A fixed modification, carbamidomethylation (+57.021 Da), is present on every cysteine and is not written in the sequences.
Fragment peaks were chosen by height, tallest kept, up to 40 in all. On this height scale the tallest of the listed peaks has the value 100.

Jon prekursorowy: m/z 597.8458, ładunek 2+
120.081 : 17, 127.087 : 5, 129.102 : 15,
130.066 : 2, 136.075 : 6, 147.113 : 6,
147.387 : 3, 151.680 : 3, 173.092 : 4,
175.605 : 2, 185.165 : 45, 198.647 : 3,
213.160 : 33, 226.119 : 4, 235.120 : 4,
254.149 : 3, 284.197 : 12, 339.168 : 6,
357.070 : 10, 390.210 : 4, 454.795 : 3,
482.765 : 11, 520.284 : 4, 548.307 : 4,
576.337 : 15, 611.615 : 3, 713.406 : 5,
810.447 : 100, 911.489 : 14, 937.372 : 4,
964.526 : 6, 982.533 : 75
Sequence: VIATPHLGASTK (very strong)
PTMs: none
Chemical formula: C53H91N15O16
Bond coverage: 6 of 11
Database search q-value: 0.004
Peptide ends: one end was not made by the enzyme
Assignments:
| m/z | ion |
|---|---|
| 129.102 | y1-H2O |
| 147.113 | y1 |
| 173.092 | internal-AT |
| 185.165 | a2 |
| 213.160 | b2 |
| 235.120 | internal-PH |
| 284.197 | b3 |
| 482.765 | y10-H2O++ |
| 548.307 | y11++ |
| 576.337 | y6 |
| 810.447 | y8 |
| 911.489 | y9 |
| 964.526 | y10-H2O |
| 982.533 | y10 |

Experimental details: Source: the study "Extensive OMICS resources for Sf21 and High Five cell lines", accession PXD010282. The study covers Spodoptera frugiperda and Trichoplusia ni. Sample details: strain: High Five; material: cells; extract: tryptic peptides, high pH reversed-phase prefractionated; method: MaxQuant Andromeda peak list, HCD FTMS. Protein digestion was performed with trypsin. Note that fragments of known charge are reported as if singly charged.